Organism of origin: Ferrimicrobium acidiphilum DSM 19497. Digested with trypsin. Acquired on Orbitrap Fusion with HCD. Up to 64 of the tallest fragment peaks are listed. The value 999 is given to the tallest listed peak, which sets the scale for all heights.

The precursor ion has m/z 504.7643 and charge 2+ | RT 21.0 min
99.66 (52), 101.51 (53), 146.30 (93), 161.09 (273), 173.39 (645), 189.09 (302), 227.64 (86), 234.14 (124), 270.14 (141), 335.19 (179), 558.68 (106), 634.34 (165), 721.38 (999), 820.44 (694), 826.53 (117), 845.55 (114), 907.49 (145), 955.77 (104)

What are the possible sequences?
{"TSVSEGLTSK": "99%"}

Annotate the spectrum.
161.09 (a2); 189.09 (b2); 234.14 (y2); 270.14 (b3-H2O); 335.19 (y3); 634.34 (y6); 721.38 (y7); 820.44 (y8)

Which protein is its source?
Leucine-specific-binding protein (livK, A0A0D8FQH3), residues 306 to 315.

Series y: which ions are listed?
y2, y3, y6, y7 and y8.

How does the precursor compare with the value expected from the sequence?
The deviation from the calculated m/z of 504.7640 is +0.5 ppm.